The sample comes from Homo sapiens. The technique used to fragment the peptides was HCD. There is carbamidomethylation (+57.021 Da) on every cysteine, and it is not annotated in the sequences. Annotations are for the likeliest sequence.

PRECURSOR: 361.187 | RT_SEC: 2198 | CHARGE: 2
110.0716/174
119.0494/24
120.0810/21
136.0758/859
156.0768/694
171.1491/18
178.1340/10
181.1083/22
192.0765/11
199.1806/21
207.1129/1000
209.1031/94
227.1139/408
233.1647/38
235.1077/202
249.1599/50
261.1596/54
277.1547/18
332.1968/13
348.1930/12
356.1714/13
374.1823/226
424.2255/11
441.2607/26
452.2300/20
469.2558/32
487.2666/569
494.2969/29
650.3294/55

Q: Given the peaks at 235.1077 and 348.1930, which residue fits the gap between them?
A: The match is leucine or isoleucine (L/I): gap 113.0853, residue mass 113.0841.

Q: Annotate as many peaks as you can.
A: [(156.0768, "y1 +H"), (227.1139, "y2 +A"), (374.1823, "y3 +F"), (487.2666, "y4 +L"), (650.3294, "y5 +Y"), (235.1077, "b2 +AY"), (348.1930, "b3 +L"), (209.1031, "y2-18"), (356.1714, "y3-18"), (469.2558, "y4-18"), (207.1129, "a2"), (233.1647, "int. LF-28"), (249.1599, "int. YL-28"), (261.1596, "int. LF"), (277.1547, "int. YL"), (332.1968, "int. LFA"), (424.2255, "int. YLF"), (110.0716, "immonium H"), (120.0810, "immonium F"), (136.0758, "immonium Y")]

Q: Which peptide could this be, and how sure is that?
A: AYLFAH
Match confidence: 0.99
Alternative assignments: -

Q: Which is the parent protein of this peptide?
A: Two pore channel protein 1 (TPCN1, Q9ULQ1), residues 99 to 104; number of other genes with the same peptide: 1.

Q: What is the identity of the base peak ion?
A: The peak at m/z 207.1129 is assigned to a2, which represents the first 2 residues (AY), charge 1+, minus CO.

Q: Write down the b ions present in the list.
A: b2 and b3.